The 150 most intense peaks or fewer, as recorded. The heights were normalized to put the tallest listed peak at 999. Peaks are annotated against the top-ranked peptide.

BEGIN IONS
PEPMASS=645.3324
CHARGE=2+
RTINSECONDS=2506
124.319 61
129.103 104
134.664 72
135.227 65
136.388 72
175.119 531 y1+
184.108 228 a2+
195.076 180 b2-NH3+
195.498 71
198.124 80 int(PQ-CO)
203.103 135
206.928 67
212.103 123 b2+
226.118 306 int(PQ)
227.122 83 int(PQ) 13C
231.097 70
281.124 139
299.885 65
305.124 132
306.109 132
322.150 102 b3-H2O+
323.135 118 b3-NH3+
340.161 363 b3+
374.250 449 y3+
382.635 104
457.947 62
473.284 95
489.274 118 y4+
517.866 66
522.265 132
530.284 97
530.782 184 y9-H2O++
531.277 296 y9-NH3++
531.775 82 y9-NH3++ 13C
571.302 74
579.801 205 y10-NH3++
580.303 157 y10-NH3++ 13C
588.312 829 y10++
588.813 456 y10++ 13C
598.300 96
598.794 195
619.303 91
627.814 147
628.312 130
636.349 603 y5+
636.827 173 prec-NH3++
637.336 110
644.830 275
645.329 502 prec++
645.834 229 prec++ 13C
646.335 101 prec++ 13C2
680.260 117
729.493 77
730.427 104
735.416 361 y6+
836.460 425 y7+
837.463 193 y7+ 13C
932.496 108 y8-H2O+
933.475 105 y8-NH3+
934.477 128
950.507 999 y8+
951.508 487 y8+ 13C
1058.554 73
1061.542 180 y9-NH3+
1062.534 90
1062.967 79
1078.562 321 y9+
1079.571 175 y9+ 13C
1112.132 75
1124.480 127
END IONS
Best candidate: NPQNTVFDAKR 99%
Calculated monoisotopic mass: 1288.6524 Da
Explained intensity: 73%
Backbone bonds with an ion: 9 of 10
Order not fixed by the main ion series: A9-K10

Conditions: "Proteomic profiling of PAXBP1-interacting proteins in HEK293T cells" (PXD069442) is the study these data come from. Sampled organism(s): Homo sapiens. Conditions of this sample: strain: HEK293T; material: cells; extract: in-gel tryptic digest of gel slices. The proteins underwent trypsin digestion. The fragmentation method was HCD, and the measurements were made on Orbitrap Fusion.